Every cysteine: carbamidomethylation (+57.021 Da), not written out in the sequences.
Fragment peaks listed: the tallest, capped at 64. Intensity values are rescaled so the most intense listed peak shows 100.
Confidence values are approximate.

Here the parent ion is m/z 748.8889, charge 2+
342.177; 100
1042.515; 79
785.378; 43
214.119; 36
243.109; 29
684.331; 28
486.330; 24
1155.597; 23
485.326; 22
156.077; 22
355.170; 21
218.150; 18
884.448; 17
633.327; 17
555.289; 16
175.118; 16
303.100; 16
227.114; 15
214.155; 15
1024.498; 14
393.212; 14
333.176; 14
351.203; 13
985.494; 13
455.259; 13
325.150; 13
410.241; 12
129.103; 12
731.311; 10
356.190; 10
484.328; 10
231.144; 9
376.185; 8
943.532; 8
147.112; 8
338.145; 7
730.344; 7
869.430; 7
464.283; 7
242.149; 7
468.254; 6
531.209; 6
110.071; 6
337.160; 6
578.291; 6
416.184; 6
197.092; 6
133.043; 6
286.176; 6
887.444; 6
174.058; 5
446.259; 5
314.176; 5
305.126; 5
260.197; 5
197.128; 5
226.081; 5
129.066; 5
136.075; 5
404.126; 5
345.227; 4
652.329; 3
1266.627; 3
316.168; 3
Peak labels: 342.177 b3; 1042.515 y10; 785.378 y7; 214.119 b2; 243.109 int(NQ); 684.331 y6; 1155.597 y11; 156.077 y1; 355.170 y3; 884.448 y8; 633.327 y12-H2O++; 555.289 y5; 227.114 y2; 214.155 int(QI-CO); 1024.498 y10-H2O; 985.494 y9; 455.259 b4; 325.150 b3-NH3; 356.190 int(NQI); 338.145 y3-NH3; 242.149 int(QI); 468.254 y4; 110.071 H immonium; 337.160 y3-H2O; 197.092 b2-NH3; 1266.627 y12-NH3
Best match: VNQIGTVTESIQAH (99%)
PTMs: none | Monoisotopic mass: 1495.7631 Da | Explained intensity: 63% | Backbone bonds with an ion: 12 of 13 | Species: Psylliodes chrysocephalus | Observed mass: 1495.763 Da | Peptide ends: one end was not made by the enzyme | Stretches of unproven order: V1-N2

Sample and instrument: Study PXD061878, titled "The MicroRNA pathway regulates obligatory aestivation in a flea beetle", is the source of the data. The sample material stems from Psylliodes chrysocephalus. The sample: material: whole body, adult females (pool of 4). The sample was digested using trypsin. Acquisition: HCD on Q Exactive.